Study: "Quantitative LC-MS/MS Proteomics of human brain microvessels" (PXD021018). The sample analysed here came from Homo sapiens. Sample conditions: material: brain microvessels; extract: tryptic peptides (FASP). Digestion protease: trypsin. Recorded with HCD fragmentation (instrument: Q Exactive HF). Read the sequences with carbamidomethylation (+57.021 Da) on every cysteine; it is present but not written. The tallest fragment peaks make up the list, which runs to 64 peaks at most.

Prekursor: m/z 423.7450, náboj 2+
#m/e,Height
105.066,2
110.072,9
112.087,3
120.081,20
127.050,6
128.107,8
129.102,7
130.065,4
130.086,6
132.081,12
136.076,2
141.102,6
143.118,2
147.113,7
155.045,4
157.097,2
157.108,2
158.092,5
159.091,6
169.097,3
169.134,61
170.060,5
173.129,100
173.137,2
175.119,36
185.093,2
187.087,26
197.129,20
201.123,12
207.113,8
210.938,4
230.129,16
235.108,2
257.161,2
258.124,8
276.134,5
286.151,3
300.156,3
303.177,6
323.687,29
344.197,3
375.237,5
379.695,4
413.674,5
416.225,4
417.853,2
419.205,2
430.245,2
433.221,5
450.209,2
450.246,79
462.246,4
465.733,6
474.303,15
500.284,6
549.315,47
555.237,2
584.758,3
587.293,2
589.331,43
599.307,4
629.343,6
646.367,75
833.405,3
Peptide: SIPVFQR (secure, 99%)
Mods: none; Molecular formula: C39H63N11O10; Matched intensity: 65%; From protein: Neutral alpha-glucosidase AB (GANAB, Q14697); Observed mass: 845.475 Da; Specificity: one end was not made by the enzyme; Stretches of unproven order: S1-I2
Fragment ions: y1 175.12, y2 303.18, y3 450.25, y4 549.32, y5 646.37, y5(2+) 323.69, b2 201.12, y1-H2O 157.11, y1-NH3 158.09, y2-NH3 286.15, y3-NH3 433.22, y5-NH3 629.34, a2 173.13, int PV-CO 169.13, int PV 197.13, int FQ 276.13, int PVF 344.20, imm(R-NH3) 112.09, imm(F) 120.08